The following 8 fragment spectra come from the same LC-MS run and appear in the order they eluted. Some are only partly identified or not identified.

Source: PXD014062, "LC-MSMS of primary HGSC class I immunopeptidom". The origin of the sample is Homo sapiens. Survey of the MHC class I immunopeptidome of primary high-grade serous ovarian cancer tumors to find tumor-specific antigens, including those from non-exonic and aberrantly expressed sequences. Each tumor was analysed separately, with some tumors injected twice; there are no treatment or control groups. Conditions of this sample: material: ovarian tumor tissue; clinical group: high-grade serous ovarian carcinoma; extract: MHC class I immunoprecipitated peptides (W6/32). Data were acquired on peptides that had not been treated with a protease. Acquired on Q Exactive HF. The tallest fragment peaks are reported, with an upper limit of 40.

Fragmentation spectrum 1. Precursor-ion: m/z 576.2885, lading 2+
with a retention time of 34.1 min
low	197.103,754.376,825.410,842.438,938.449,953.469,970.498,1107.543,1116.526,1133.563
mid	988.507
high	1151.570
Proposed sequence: GRWGRGTAQY (probable)
Mods: none | Formula: C50H74N18O14 | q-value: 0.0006
Peak labels: 197.103 -> b2-17, 754.376 -> b7-17, 825.410 -> b8-17, 842.438 -> b8, 938.449 -> y8, 953.469 -> b9-17, 970.498 -> b9, 1151.570 -> p

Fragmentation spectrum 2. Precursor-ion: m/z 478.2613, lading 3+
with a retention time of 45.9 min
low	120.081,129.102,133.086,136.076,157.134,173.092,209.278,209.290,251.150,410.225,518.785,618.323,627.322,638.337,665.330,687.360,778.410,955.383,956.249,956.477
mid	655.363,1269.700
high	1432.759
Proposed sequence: RRNLDIERPTY (possible)
Peak labels: 136.076 -> Imm-Y, 410.225 -> b3-17, 518.785 -> b8-17(2+), 638.337 -> b5-17, 655.363 -> b5, 665.330 -> y5, 778.410 -> y6, 1432.759 -> p

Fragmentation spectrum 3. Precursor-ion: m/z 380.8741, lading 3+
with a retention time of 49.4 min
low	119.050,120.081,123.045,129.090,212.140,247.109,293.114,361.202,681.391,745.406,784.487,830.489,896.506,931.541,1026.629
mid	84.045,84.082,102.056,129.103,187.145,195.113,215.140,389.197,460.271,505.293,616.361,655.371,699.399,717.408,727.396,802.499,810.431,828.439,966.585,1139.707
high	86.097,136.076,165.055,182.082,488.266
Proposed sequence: RTMVKTLEY (confident)
Mods: none | Formula: C50H85N13O15S | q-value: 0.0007
Peak labels: 84.045 -> Imm-E-18, 84.082 -> Imm-K-17, 86.097 -> Imm-L/I, 102.056 -> Imm-E, 136.076 -> Imm-Y, 182.082 -> y1, 187.145 -> internal-TL-28, 215.140 -> internal-TL, 293.114 -> y2-18, 361.202 -> a3, 389.197 -> b3, 460.271 -> a4, 488.266 -> b4, 616.361 -> b5, 699.399 -> b6-18, 717.408 -> b6, 802.499 -> a7, 830.489 -> b7

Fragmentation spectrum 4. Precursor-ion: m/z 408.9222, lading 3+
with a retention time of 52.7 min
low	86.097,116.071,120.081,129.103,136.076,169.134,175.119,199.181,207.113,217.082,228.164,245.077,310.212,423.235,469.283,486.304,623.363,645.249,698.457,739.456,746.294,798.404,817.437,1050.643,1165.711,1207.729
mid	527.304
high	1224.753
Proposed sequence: RVRDIVPTLR (probable)
Mods: none | Formula: C53H97N19O14 | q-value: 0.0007
Peak labels: 86.097 -> Imm-L/I, 120.081 -> b2-17(2+), 175.119 -> y1, 310.212 -> internal-IVP, 469.283 -> b8(2+), 486.304 -> y4, 527.304 -> b4, 623.363 -> b5-17, 698.457 -> y6, 739.456 -> b6, 1050.643 -> b9, 1224.753 -> p

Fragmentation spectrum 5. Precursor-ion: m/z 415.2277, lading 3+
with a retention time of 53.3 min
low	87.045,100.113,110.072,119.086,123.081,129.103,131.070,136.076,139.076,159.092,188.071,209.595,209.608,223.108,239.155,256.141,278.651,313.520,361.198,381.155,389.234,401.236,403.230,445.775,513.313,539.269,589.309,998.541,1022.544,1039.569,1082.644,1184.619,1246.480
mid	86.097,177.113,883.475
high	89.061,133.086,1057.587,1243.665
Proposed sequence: RRNEVLDRW (probable)
Mods: none | Formula: C53H86N20O15 | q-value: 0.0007
Peak labels: 86.097 -> Imm-L/I, 159.092 -> Imm-W, 278.651 -> b4(2+), 361.198 -> y2, 539.269 -> b4-17, 589.309 -> y4, 883.475 -> b7, 1022.544 -> b8-17, 1039.569 -> b8, 1243.665 -> p

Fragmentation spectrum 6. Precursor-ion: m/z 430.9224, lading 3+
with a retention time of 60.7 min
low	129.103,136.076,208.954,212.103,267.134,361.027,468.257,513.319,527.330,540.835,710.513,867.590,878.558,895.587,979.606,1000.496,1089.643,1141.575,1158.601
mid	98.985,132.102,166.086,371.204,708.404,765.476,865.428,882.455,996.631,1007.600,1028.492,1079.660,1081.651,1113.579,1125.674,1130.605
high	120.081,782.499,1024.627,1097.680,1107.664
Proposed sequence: KRILRDIETF (probable)
Mods: none | Formula: C58H99N17O16 | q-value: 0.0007
Peak labels: 120.081 -> Imm-F, 166.086 -> y1, 267.134 -> y2, 765.476 -> b6-17, 782.499 -> b6, 867.590 -> a7, 878.558 -> b7-17, 895.587 -> b7, 996.631 -> a8, 1007.600 -> b8-17, 1024.627 -> b8, 1097.680 -> a9, 1107.664 -> b9-18, 1125.674 -> b9
Likely co-fragmented peptide: RVDPNGSRYLL, charge 3, m/z 430.57; its peaks: 132.102 -> y1, 371.204 -> b3, 468.257 -> b4, 708.404 -> y6, 882.455 -> b8, 1158.601 -> b10

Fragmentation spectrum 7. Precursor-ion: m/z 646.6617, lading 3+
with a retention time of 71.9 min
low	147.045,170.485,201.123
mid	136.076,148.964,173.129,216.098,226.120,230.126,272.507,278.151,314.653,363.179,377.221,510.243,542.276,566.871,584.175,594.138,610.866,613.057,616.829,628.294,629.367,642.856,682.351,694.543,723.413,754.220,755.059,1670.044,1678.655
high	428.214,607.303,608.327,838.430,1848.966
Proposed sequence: HQPHQPLPPTVMFPPQS (probable)
Mods: none | Formula: C89H132N24O23S | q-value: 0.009
Peak labels: 216.098 -> y2-18, 314.653 -> b5(2+), 363.179 -> b3, 428.214 -> y4, 608.327 -> b11-17(2+), 616.829 -> b11(2+), 628.294 -> b5, 682.351 -> b12(2+), 838.430 -> b7

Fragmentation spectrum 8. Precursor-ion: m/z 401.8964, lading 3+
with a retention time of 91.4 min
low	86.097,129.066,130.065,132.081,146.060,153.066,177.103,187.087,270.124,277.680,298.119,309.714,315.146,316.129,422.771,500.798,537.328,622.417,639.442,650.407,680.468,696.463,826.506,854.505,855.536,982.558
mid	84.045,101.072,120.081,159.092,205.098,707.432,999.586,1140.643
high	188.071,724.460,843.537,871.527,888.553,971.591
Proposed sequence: RRALGIGFQW (probable)
Mods: none | Formula: C56H86N18O12 | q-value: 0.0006
Peak labels: 84.045 -> Imm-Q-17, 86.097 -> Imm-L/I, 101.072 -> Imm-Q, 120.081 -> Imm-F, 159.092 -> Imm-W, 187.087 -> y1-18, 205.098 -> y1, 277.680 -> b5(2+), 315.146 -> y2-18, 316.129 -> y2-17, 537.328 -> b5-17, 650.407 -> b6-17, 696.463 -> a7, 707.432 -> b7-17, 724.460 -> b7, 843.537 -> a8, 854.505 -> b8-17, 871.527 -> b8, 971.591 -> a9, 982.558 -> b9-17, 999.586 -> b9